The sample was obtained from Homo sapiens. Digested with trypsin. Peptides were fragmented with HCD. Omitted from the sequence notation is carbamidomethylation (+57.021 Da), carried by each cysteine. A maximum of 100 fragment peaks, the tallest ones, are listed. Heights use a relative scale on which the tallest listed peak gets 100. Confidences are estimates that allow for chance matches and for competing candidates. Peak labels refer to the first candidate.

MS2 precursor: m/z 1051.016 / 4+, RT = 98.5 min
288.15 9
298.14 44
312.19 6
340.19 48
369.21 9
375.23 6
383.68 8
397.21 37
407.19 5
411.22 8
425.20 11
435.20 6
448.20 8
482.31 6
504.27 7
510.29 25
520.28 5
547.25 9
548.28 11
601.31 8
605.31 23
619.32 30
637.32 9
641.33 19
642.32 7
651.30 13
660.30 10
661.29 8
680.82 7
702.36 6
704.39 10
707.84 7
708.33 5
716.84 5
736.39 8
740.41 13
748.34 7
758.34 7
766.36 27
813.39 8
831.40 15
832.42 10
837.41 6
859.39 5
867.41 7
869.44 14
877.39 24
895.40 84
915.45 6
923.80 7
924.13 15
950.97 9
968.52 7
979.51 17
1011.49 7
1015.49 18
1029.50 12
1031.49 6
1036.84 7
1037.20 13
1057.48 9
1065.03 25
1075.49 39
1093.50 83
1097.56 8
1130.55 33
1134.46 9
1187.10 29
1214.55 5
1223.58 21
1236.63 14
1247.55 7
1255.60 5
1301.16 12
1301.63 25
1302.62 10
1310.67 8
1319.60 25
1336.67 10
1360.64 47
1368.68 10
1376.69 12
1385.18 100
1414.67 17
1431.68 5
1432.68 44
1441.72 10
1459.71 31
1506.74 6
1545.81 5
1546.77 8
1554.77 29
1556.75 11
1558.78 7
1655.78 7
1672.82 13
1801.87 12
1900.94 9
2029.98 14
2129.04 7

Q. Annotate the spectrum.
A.
375.23 y3
504.27 y4
605.31 y5
704.39 y6
979.51 y8
1223.58 y10
1360.64 y11
680.82 y11^2
1459.71 y12
1558.78 y13
1672.82 y14
1801.87 y15
1900.94 y16
950.97 y16^2
2029.98 y17
1015.49 y17^2
2129.04 y18
1065.03 y18^2
1130.55 y19^2
1187.10 y20^2
1236.63 y21^2
1301.16 y22^2
1336.67 y23^2
1385.18 y24^2
923.80 y24^3
1441.72 y25^2
1554.77 y27^2
435.20 b4
548.28 b5
619.32 b6
766.36 b7
383.68 b7^2
895.40 b8
448.20 b8^2
1093.50 b10
547.25 b10^2
1319.60 b12
660.30 b12^2
1432.68 b13
716.84 b13^2
1655.78 y14-NH3
1376.69 y24-NH3^2
288.15 b3-H2O
601.31 b6-H2O
702.36 b7-CH4SO
748.34 b7-H2O
831.40 b8-CH4SO
877.39 b8-H2O
1029.50 b10-CH4SO
1075.49 b10-H2O
1255.60 b12-CH4SO
651.30 b12-H2O^2
1368.68 b13-CH4SO
1414.67 b13-H2O
707.84 b13-H2O^2
867.41 a8
298.14 PAE internal
340.19 PEL internal
397.21 PAEV internal
411.22 PAEL internal
425.20 EPTP internal
510.29 PAEVL internal
637.32 PELPAE internal
641.33 PAEVLM internal
924.13 y24^3 M+1

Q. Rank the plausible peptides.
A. HPAELAM(+15.99)EPTPELPAEVLMVEVENVVHEDFQVTEEVK
Confidence: 99%